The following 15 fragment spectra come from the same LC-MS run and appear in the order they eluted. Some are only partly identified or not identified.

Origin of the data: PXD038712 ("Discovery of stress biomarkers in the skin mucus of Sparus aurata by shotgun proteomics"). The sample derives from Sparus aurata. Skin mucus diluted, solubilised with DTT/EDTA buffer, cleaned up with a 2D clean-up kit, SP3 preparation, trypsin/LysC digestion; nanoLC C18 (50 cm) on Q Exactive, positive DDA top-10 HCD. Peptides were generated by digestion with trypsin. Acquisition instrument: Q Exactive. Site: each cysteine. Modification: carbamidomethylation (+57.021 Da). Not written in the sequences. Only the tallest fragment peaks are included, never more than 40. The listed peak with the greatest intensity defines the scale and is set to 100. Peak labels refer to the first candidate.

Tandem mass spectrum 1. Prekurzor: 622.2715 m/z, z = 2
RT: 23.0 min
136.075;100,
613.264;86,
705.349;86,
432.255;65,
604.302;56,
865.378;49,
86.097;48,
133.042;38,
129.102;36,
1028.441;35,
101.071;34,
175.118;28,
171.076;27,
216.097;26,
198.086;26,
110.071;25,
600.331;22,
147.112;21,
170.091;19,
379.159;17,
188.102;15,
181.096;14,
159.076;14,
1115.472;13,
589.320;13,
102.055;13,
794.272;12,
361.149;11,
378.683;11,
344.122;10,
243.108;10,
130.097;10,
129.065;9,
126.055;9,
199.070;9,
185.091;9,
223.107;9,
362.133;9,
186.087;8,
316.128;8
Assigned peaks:
- a1, 101.071
- immonium C(cam), 133.042
- immonium Y, 136.075
- TG internal, 159.076
- y1, 175.118
- a2, 188.102
- b2-H2O, 198.086
- b2-NH3, 199.070
- b2, 216.097
- b3-H2O, 361.149
- b3-NH3, 362.133
- b3, 379.159
- y4, 432.255
- y6, 604.302
- prec-H2O²⁺, 613.264
- y7, 705.349
- b7-H2O, 794.272
- y8, 865.378
- y9, 1028.441
- y10, 1115.472
Ranking:
1. QSYCTGDTGVR (confidence 0.99)
Modifications: only the fixed ones

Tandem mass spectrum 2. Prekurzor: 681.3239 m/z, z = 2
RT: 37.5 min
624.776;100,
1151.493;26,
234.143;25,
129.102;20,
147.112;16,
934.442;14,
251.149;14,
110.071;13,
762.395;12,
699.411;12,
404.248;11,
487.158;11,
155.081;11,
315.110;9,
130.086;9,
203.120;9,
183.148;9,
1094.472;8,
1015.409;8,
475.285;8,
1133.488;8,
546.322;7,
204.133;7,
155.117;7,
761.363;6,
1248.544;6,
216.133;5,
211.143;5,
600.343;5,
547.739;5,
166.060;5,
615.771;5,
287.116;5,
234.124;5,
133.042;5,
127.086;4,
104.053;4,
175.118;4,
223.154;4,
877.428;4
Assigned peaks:
- PG-CO internal, 127.086
- y1-H2O, 129.102
- y1-NH3, 130.086
- immonium C(cam), 133.042
- y1, 147.112
- PG internal, 155.081
- a2, 183.148
- b2, 211.143
- y2-H2O, 216.133
- y2, 234.143
- PGC internal, 315.110
- y4, 404.248
- y5, 475.285
- PGCGD internal, 487.158
- y6, 546.322
- y11²⁺, 547.739
- y13-H2O²⁺, 615.771
- y13²⁺, 624.776
- y8, 762.395
- y9, 877.428
- y10, 934.442
- b11, 1015.409
- y11, 1094.472
- y12-H2O, 1133.488
- y12, 1151.493
- y13, 1248.544
Ranking:
1. IPGCGDSEAAGLSK (confidence 0.99)
Modifications: only the fixed ones

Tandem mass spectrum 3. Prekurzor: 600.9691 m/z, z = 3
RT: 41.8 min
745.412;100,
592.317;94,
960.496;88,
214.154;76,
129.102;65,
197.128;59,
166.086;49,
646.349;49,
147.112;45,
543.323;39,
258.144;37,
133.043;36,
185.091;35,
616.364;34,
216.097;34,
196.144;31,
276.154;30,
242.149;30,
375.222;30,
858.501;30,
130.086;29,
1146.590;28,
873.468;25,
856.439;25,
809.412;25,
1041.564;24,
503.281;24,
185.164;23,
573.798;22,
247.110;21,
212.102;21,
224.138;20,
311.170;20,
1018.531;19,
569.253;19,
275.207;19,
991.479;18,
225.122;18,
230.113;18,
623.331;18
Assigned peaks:
- y1-H2O, 129.102
- y1-NH3, 130.086
- immonium C(cam), 133.043
- y1, 147.112
- a2, 185.091
- y4-NH3²⁺, 258.144
- y2, 275.207
- y10²⁺, 573.798
- y11²⁺, 623.331
- y5, 646.349
- y6, 745.412
- y7, 858.501
- y8, 1018.531
- y10, 1146.590
Ranking:
1. DPNTQVGACIVNQEKK (confidence 0.99)
Modifications: only the fixed ones
Probable second peptide in the scan: QLSQELQVEK/2 at m/z 601.33, with b2 242.149, y2 276.154, y3 375.222, y4 503.281, y5 616.364, y7 873.468, y8 960.496

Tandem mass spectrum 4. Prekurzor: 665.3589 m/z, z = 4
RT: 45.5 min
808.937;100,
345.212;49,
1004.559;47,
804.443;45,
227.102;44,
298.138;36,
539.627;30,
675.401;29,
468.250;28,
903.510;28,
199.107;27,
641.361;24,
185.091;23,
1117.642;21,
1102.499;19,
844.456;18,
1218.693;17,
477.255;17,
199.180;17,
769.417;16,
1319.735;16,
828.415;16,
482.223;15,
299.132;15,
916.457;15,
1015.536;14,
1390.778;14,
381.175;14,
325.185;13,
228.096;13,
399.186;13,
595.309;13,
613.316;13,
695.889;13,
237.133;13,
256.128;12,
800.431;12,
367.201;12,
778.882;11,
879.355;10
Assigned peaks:
- PT internal, 199.107
- PE internal, 227.102
- b3-H2O, 228.096
- APE internal, 298.138
- b4-H2O, 299.132
- PVQ internal, 325.185
- y3, 345.212
- TAPE internal, 399.186
- b10-H2O²⁺, 477.255
- y15³⁺, 539.627
- PEATTL internal, 613.316
- b7, 641.361
- y6, 675.401
- y13²⁺, 695.889
- b8, 769.417
- y15-NH3²⁺, 800.431
- y7, 804.443
- y15²⁺, 808.937
- y16²⁺, 844.456
- y8, 903.510
- y9, 1004.559
- y10, 1117.642
- y11, 1218.693
- y12, 1319.735
- y13, 1390.778
Ranking:
1. GSTAKPVQTTAPEATTLTVETTKPTK (confidence 0.99)
Modifications: none

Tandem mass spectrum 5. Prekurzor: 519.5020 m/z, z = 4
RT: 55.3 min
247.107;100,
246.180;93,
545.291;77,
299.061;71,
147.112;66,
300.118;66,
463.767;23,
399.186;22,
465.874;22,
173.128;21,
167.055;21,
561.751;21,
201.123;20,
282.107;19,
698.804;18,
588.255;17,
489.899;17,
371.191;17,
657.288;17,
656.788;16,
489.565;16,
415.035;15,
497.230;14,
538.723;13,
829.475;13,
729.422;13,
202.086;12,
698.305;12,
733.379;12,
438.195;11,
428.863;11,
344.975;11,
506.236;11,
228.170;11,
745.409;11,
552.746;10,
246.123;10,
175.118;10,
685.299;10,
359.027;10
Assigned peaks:
- y1, 147.112
- y2-H2O, 228.170
- y2, 246.180
- PSD-H2O internal, 282.107
- PSD internal, 300.118
- VPSD internal, 399.186
- b8-H2O²⁺, 538.723
- y5, 545.291
- b9-H2O²⁺, 588.255
- b10-H2O²⁺, 656.788
- b10-NH3²⁺, 657.288
- y7, 745.409
Ranking:
1. QYEDCLREVHTVPSDVK (confidence 0.90)
Modifications: only the fixed ones

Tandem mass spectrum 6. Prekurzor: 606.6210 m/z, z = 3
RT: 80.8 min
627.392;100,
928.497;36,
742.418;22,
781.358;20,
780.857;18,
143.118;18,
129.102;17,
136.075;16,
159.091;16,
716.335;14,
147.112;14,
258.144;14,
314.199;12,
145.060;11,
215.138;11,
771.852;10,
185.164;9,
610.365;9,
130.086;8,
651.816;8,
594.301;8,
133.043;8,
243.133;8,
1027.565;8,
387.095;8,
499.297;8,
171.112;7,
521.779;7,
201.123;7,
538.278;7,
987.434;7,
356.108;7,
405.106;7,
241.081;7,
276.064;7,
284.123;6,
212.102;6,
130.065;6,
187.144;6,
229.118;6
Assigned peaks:
- immonium Y, 136.075
- b2, 145.060
- b3, 258.144
- y12²⁺, 716.335
- y13-H2O²⁺, 771.852
- y13²⁺, 780.857
- y13²⁺ 13C, 781.358
Ranking:
1. SGLEGLMDLYSQGYER (confidence 0.45)
2. SGVQIECPEVDTEGGLK (confidence 0.05)
Different peptides fit this precursor.

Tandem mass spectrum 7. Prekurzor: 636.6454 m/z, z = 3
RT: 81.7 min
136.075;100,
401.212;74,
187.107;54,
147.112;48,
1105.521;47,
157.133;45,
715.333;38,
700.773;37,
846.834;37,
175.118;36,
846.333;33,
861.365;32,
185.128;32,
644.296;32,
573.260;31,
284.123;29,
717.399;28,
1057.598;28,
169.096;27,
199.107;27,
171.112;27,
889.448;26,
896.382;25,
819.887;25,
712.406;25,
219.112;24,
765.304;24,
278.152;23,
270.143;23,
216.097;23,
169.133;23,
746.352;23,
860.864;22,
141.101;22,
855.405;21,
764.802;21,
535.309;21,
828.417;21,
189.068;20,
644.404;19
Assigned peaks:
- y1, 147.112
- a2, 171.112
- b2, 199.107
- b3, 270.143
- b14-NH3²⁺, 715.333
- y5, 717.399
- y13²⁺, 746.352
- y14²⁺, 819.887
- y15²⁺, 855.405
- y7, 889.448
- y9, 1105.521
Ranking:
1. TPAFAESVSEGDVRWEK (confidence 0.90)
Modifications: none

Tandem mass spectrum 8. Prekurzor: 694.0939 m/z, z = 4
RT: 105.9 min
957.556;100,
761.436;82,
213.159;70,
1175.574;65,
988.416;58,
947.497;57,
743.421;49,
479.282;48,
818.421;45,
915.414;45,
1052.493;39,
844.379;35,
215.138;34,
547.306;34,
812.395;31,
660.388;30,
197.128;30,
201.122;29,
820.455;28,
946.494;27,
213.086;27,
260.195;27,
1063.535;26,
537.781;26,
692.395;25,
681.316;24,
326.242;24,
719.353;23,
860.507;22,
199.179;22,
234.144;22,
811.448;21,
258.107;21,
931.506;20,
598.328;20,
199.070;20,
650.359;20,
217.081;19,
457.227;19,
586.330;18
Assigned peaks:
- AGE internal, 258.107
- y2, 260.195
- y9²⁺, 479.282
- y5, 547.306
- y6, 660.388
- y7-H2O, 743.421
- y7, 761.436
- y8, 860.507
- y9, 957.556
Ranking:
1. GAGETTGVVHFEQESESAPVTLTGEIK (confidence 0.60)

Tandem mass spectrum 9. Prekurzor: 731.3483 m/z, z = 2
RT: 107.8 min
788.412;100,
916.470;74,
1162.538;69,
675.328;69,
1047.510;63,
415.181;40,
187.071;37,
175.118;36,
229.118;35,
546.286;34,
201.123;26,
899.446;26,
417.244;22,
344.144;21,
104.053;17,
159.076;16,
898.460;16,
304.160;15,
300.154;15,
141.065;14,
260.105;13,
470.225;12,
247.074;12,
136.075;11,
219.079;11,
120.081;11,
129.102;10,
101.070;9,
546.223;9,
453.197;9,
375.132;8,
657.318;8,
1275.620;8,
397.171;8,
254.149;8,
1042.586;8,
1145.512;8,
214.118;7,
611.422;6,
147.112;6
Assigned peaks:
- immonium Q, 101.070
- immonium M, 104.053
- a2, 159.076
- y1, 175.118
- b2, 187.071
- DL-CO internal, 201.123
- DM-CO internal, 219.079
- DL internal, 229.118
- DM internal, 247.074
- MQ internal, 260.105
- b3, 300.154
- y2, 304.160
- DLD internal, 344.144
- DMQ internal, 375.132
- b4-H2O, 397.171
- b4, 415.181
- y3, 417.244
- b5, 546.223
- y4, 546.286
- y5-H2O, 657.318
- y5, 675.328
- y6, 788.412
- y7-H2O, 898.460
- y7-NH3, 899.446
- y7, 916.470
- y8, 1047.510
- y9-NH3, 1145.512
- y9, 1162.538
- y10, 1275.620
Ranking:
1. ADLDMQLEELER (confidence 0.99)
Modifications: none

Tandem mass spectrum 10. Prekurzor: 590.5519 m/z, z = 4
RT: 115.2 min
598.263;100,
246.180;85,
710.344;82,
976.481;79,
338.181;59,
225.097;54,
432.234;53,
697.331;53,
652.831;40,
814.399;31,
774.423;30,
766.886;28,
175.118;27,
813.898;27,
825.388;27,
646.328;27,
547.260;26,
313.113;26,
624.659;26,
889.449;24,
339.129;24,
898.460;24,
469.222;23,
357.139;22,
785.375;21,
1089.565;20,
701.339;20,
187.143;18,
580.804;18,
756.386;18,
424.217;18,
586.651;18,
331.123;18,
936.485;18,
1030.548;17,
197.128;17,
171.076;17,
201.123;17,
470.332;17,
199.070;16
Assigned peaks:
- b2-H2O, 199.070
- y2, 246.180
- b4-H2O, 357.139
- y17³⁺, 624.659
- y17²⁺, 936.485
- y9, 1030.548
Ranking:
1. ESGTIDGADKEILAEAERLDVK (confidence 0.60)

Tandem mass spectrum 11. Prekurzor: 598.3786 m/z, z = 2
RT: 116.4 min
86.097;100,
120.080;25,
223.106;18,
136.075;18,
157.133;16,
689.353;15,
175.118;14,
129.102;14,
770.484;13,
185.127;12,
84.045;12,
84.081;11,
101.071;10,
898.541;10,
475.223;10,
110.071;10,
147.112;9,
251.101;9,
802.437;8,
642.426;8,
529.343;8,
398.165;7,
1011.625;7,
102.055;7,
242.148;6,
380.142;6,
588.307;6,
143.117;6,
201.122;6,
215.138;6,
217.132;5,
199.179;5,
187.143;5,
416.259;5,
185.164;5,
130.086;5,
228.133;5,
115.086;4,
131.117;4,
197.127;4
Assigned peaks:
- immonium Q-NH3, 84.045
- immonium L/I, 86.097
- immonium Q, 101.071
- a2, 157.133
- y1, 175.118
- b2, 185.127
- LQ internal, 242.148
- y3, 416.259
- y4, 529.343
- y5, 642.426
- y6, 770.484
- y7, 898.541
- y8, 1011.625
Ranking:
1. AILQQILLQR (confidence 0.99)
Modifications: none

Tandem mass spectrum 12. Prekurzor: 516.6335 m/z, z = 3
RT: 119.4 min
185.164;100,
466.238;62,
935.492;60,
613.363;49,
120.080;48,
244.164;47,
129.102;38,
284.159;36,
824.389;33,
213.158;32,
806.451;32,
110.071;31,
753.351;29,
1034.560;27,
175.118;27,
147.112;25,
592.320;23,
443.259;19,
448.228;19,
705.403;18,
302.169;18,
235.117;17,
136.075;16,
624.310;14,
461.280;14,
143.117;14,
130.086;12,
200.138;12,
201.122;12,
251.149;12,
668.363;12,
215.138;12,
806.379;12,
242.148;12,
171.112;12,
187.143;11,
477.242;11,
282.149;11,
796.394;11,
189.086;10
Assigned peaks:
- y1, 175.118
- a2, 185.164
- b2, 213.158
- STL-H2O internal, 284.159
- STL internal, 302.169
- y4, 461.280
- y5, 592.320
- y12²⁺, 668.363
- y6, 705.403
- y7, 806.451
- y8, 935.492
- y9, 1034.560
Ranking:
1. LVSTLVETLMTGKR (confidence 0.99)
Modifications: none

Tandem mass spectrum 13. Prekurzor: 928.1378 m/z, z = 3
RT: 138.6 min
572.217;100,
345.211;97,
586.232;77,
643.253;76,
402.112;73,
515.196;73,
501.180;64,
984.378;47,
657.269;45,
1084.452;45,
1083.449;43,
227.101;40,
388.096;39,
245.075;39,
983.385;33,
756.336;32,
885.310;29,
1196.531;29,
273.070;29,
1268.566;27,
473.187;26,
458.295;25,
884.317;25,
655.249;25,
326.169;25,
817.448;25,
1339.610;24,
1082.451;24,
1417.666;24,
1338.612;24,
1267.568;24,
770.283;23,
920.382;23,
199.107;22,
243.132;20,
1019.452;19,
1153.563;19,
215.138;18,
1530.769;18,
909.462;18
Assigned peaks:
- a2, 215.138
- b2, 243.132
- y3, 345.211
- y4, 458.295
- y7, 817.448
- b8-H2O, 909.462
- b10, 1153.563
- y12, 1417.666
- y13, 1530.769
Ranking:
1. ELKIEGEQPEVLEEDNLDLMLPTK (confidence 0.90)
Modifications: none

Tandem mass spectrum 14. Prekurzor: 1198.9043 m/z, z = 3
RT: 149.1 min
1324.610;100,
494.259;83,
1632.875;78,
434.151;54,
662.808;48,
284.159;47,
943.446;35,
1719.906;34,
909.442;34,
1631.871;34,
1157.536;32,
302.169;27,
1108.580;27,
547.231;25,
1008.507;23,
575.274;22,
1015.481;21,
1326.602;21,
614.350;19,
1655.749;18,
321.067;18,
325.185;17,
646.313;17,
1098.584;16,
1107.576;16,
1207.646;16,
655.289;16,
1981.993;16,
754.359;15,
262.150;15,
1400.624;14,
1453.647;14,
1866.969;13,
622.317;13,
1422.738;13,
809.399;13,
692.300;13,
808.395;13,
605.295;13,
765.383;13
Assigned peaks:
- VTT-H2O internal, 284.159
- VTT internal, 302.169
- b2, 321.067
- b3, 434.151
- b4, 547.231
- PADLEE internal, 655.289
- y11²⁺, 662.808
- y6, 765.383
- b7, 943.446
- y8, 1015.481
- y11, 1324.610
- y24²⁺, 1326.602
- y12, 1453.647
- y14, 1655.749
Ranking:
1. CCLLPWIPADLEEVSGVTTEPPDSYYENIAR (confidence 0.90)
Modifications: only the fixed ones

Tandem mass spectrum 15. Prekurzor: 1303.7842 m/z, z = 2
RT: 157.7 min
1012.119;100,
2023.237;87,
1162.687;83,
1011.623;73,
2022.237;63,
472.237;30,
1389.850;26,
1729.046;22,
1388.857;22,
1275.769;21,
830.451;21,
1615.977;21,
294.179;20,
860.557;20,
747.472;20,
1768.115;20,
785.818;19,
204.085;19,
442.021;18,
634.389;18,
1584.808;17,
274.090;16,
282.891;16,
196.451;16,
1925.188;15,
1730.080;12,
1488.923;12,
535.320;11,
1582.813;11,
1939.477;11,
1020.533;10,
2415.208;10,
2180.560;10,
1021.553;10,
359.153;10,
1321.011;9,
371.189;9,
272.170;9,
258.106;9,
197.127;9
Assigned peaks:
- b2-H2O, 197.127
- QE internal, 258.106
- y2, 272.170
- PPV internal, 294.179
- TQE internal, 359.153
- QEL internal, 371.189
- b4, 472.237
- PPVLQ internal, 535.320
- PPVLQV internal, 634.389
- y19²⁺, 1011.623
- y19²⁺ 13C, 1012.119
- y11, 1162.687
- y12, 1275.769
- y13, 1388.857
- y13 13C, 1389.850
- y15, 1615.977
- y18, 1925.188
- y19, 2022.237
- y19 13C, 2023.237
Ranking:
1. ITQELPPVLQVLIPLLQSPLAAPR (confidence 0.90)
Modifications: none